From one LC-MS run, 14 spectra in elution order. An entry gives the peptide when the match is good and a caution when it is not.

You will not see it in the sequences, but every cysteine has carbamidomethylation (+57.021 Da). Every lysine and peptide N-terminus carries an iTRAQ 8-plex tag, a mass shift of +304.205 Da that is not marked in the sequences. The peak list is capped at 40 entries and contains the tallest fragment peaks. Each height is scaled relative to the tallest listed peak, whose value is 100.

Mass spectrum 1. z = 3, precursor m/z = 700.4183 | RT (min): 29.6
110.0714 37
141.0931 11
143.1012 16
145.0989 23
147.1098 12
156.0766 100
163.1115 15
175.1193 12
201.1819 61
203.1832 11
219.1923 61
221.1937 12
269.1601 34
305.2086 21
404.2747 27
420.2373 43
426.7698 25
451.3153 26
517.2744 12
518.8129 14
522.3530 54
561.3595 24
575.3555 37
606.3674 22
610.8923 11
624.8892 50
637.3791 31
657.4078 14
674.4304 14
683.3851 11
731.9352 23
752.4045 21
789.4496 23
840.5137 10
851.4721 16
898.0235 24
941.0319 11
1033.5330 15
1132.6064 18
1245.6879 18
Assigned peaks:
- cleaved tag, 305.2086
- b1, 420.2373
- b2^2, 426.7698
- y1, 451.3153
- b4^2, 518.8129
- y2, 522.3530
- b5^2, 575.3555
- b6^2, 624.8892
- y3, 637.3791
- b8^2, 731.9352
- y4, 752.4045
- b9^2, 789.4496
- y10^2, 840.5137
- y5, 851.4721
Putative peptide: DKPSLVVDN(deam)AK
Certainty: 0.99
Mass error: -3.4 ppm | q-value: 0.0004 | Species: Penaeus vannamei | Order not fixed by the main ion series: P3-S4

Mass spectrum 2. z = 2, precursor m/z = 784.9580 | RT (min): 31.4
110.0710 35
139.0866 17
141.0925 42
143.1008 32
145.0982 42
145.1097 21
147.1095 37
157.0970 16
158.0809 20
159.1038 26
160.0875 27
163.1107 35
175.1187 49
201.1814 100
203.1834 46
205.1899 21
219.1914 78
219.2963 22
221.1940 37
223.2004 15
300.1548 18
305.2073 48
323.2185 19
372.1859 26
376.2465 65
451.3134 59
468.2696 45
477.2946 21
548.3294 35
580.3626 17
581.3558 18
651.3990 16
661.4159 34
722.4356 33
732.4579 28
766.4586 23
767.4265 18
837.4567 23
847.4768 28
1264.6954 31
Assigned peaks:
- internal LAN(deam), 300.1548
- b1, 376.2465
- y1, 451.3134
- b2, 477.2946
- b3, 548.3294
- y2, 580.3626
- y3, 651.3990
- b4, 661.4159
- y4, 722.4356
- b5, 732.4579
- y5, 837.4567
- b6, 847.4768
Putative peptide: ATALAN(deam)AAEK
Certainty: 0.99
Mass error: -1.1 ppm | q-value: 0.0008 | Species: Penaeus vannamei | Order not fixed by the main ion series: none

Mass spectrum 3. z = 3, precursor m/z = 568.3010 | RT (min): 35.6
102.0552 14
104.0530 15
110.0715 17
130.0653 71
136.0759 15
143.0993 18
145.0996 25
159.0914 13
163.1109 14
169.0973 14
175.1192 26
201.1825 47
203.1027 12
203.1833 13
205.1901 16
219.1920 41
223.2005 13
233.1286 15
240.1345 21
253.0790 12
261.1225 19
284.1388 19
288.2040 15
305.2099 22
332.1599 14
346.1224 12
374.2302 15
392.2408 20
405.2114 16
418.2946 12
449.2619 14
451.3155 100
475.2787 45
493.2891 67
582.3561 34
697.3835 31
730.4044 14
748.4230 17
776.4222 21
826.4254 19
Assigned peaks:
- immonium E, 102.0552
- immonium M, 104.0530
- immonium W, 159.0914
- cleaved tag, 305.2099
- internal TED, 346.1224
- b1, 392.2408
- y1, 451.3155
- b2-H2O, 475.2787
- b2, 493.2891
- y2, 582.3561
- y3, 697.3835
- a4, 748.4230
- b4, 776.4222
- y4, 826.4254
Putative peptide: STPWTEDMK
Certainty: 0.99
Mass error: -2.7 ppm | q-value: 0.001 | Species: Penaeus vannamei | Order not fixed by the main ion series: P3-W4

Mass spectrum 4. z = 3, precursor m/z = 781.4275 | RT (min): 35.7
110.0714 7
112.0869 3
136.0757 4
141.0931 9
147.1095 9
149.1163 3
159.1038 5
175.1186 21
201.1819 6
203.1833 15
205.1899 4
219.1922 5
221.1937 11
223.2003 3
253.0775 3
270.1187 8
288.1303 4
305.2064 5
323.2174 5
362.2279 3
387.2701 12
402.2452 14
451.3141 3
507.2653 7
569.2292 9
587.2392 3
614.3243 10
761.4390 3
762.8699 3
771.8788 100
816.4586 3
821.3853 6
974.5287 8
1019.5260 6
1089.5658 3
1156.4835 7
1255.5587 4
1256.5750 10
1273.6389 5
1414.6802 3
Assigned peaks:
- immonium R-NH3, 112.0869
- y1, 175.1186
- y4, 402.2452
- b2, 507.2653
- y6, 614.3243
- y11^2, 761.4390
- b5, 821.3853
- b14-NH3^2, 1019.5260
Putative peptide: SDQADLTNFKPDGGLR
Certainty: 0.75

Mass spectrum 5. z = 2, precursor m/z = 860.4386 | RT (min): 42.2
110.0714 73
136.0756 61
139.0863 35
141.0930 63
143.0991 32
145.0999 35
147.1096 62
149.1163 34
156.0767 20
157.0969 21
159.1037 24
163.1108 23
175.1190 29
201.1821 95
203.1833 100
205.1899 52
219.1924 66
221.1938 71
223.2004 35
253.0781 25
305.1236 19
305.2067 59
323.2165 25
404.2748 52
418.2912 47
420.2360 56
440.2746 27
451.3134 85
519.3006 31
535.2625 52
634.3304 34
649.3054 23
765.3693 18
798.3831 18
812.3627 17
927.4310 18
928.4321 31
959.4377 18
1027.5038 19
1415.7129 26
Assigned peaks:
- immonium Y, 136.0756
- b1, 420.2360
- y1, 451.3134
- b2, 535.2625
- b3, 649.3054
- b4, 812.3627
- b5, 959.4377
Putative peptide: DN(deam)NYFFYK
Certainty: 0.98
Mass error: -8.1 ppm | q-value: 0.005 | Species: Penaeus vannamei | Order not fixed by the main ion series: F6-Y7

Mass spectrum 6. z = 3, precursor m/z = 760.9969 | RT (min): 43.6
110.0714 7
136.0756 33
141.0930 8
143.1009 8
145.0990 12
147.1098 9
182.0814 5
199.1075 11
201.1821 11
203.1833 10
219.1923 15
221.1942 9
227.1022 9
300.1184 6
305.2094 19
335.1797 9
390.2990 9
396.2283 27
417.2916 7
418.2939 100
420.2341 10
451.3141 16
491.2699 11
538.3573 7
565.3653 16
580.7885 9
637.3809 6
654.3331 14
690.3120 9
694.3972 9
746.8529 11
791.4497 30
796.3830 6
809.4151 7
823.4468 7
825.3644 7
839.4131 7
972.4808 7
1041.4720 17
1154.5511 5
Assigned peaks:
- immonium H, 110.0714
- immonium Y, 136.0756
- y1, 182.0814
- b8^2, 580.7885
- b12^2, 825.3644
- b16-H2O^2, 1041.4720
Putative peptide: THYGGPWGMNEDYATDY
Certainty: 0.60

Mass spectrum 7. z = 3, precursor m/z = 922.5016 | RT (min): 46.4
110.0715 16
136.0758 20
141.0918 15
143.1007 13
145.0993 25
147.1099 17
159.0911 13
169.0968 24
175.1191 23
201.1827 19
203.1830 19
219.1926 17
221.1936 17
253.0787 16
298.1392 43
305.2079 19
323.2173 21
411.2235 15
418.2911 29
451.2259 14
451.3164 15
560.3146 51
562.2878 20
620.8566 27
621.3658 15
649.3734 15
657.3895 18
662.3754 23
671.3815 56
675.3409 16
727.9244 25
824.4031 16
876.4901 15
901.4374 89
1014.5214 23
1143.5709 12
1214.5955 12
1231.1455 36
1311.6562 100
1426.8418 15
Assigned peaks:
- internal PA, 169.0968
- y1, 175.1191
- internal PAE, 298.1392
- internal LPAE, 411.2235
- y8^2, 451.2259
- y5, 560.3146
- b9^2, 620.8566
- b10-H2O^2, 662.3754
- b10^2, 671.3815
- y6, 675.3409
- b11^2, 727.9244
- b14^2, 876.4901
- y8, 901.4374
- y9, 1014.5214
- y10, 1143.5709
- y11, 1214.5955
- y12, 1311.6562
Putative peptide: PFPRPAGVNTLPAELPEDLQGSR
Certainty: 0.90
Mass error: +0.5 ppm | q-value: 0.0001 | Species: Penaeus vannamei | Order not fixed by the main ion series: P1-N9, P16-E17, L19-S22

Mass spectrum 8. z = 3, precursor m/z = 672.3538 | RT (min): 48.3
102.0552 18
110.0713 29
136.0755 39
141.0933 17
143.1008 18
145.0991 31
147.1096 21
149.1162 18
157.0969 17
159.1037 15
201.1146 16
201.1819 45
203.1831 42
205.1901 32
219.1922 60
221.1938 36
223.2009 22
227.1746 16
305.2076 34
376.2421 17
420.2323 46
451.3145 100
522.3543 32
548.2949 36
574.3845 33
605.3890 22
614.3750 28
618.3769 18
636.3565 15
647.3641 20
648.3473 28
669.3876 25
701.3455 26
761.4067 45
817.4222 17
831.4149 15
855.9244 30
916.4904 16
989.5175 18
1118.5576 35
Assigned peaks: -
Putative peptide: unassigned

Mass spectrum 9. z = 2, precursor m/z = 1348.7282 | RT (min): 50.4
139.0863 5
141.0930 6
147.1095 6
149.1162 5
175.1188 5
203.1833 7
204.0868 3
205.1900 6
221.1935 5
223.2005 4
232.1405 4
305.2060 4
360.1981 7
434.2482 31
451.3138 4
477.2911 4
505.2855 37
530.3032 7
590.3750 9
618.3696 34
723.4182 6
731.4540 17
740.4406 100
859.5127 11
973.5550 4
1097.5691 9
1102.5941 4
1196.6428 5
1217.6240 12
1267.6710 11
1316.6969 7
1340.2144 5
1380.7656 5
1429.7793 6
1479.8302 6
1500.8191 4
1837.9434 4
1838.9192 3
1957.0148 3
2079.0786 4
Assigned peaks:
- y1, 175.1188
- y2, 232.1405
- y3, 360.1981
- b1, 434.2482
- a2, 477.2911
- b2, 505.2855
- y5, 530.3032
- a3, 590.3750
- b3, 618.3696
- y7-NH3, 723.4182
- b4, 731.4540
- y7, 740.4406
- b5, 859.5127
- b6, 973.5550
- y10, 1097.5691
- b7, 1102.5941
- y11, 1196.6428
- b8, 1217.6240
- y12, 1267.6710
- b9, 1316.6969
- precursor-NH3^2, 1340.2144
- y13, 1380.7656
- b10, 1429.7793
- y14, 1479.8302
- b11, 1500.8191
- y17, 1837.9434
- b15, 1957.0148
- y19, 2079.0786
Putative peptide: EAILQNEDVIAVNQDPLGIQGR
Certainty: 0.99
Mass error: -1.1 ppm | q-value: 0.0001 | Species: Penaeus vannamei | Order not fixed by the main ion series: N13-D15, P16-L17, G18-I19

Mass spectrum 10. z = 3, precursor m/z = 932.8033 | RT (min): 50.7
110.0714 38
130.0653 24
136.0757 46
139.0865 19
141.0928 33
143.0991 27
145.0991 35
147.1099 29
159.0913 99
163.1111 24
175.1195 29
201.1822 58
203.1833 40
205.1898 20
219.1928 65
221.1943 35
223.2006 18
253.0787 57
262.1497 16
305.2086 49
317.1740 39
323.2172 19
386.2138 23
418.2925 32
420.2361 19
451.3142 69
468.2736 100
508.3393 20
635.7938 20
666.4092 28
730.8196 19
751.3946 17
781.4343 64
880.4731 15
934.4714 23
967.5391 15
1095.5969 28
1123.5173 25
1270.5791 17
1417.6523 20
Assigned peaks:
- immonium Y, 136.0757
- immonium W, 159.0913
- y1, 451.3142
- b1, 468.2736
- y2, 508.3393
- y4, 666.4092
- b4, 751.3946
- y5, 781.4343
- y7, 967.5391
- y9, 1095.5969
Putative peptide: YPADENQFFWVGASVN(deam)GTGK
Certainty: 0.60
Alternative assignments: YPADEN(deam)QFFWVGASVNGTGK, probability 0.25
Species: Penaeus vannamei

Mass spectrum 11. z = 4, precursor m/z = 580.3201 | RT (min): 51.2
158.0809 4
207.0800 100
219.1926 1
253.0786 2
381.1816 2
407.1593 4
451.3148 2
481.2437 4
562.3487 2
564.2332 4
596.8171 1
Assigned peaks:
- y1, 451.3148
- b8^2, 596.8171
Putative peptide: REGDIVSMFAN(deam)SALAK
Certainty: 0.45
Alternative assignments: REGDIVSMFANSALAK picked at isotope +1, probability 0.05

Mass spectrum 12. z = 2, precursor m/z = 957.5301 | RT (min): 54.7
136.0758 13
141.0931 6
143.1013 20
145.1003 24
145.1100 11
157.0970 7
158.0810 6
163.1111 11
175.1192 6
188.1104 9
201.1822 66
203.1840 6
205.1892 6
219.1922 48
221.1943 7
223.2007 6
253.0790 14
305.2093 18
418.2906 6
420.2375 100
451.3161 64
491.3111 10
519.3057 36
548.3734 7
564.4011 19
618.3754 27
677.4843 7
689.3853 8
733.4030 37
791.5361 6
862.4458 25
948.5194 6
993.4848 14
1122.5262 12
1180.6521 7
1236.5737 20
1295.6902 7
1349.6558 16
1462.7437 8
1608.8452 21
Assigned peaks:
- b1, 420.2375
- y1, 451.3161
- a2, 491.3111
- b2, 519.3057
- y2, 564.4011
- b3, 618.3754
- y3, 677.4843
- b4, 733.4030
- y4, 791.5361
- b5, 862.4458
- precursor-NH3^2, 948.5194
- b6, 993.4848
- b7, 1122.5262
- y7, 1180.6521
- b8, 1236.5737
- y8, 1295.6902
- b9, 1349.6558
- b10, 1462.7437
Putative peptide: DVVDEMENLLK picked at isotope +1
Certainty: 0.99
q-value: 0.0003 | Species: Penaeus vannamei | Order not fixed by the main ion series: none

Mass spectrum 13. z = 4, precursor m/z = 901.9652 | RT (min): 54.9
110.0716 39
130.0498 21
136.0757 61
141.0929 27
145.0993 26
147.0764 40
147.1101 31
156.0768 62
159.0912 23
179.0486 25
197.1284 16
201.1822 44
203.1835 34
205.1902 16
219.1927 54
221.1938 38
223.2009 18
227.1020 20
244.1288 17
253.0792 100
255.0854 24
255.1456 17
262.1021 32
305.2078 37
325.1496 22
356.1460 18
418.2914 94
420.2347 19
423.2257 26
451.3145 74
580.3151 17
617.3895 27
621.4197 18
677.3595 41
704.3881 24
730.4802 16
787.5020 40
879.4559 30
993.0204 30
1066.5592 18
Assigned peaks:
- y1-NH3, 130.0498
- immonium Y, 136.0757
- y1, 147.0764
- y2, 262.1021
- internal PEE, 356.1460
- b1, 418.2914
- b3, 617.3895
- b4, 730.4802
- b5, 787.5020
Putative peptide: LAQLGISTPEEMGYDKPELALESVYDQ
Certainty: 0.60

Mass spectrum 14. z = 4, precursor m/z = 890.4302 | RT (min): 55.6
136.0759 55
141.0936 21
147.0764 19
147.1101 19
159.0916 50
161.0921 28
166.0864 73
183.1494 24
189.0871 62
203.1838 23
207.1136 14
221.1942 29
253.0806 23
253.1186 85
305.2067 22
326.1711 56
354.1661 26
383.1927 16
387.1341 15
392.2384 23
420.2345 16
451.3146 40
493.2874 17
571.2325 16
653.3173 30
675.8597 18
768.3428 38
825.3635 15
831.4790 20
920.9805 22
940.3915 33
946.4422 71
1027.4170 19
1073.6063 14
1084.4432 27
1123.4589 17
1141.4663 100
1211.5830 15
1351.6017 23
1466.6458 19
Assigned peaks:
- immonium Y, 136.0759
- immonium W, 159.0916
- internal PDL, 326.1711
- a1, 392.2384
- b1, 420.2345
- y1, 451.3146
- y13^2, 920.9805
- b5, 946.4422
- b8-H2O, 1211.5830
Putative peptide: DFTYDPVSWGDMPDLIN(deam)ELHN(deam)DNIK
Certainty: 0.25
Alternative assignments: DFTYDPVSWGDMPDLIN(deam)ELHNDN(deam)IK, probability 0.15; DFTYDPVSWGDMPDLINELHN(deam)DN(deam)IK, probability 0.10

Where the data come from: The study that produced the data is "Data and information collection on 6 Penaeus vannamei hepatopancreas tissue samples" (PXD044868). Sample species: Penaeus vannamei. Protease used: trypsin. MS instrument: Q Exactive HF.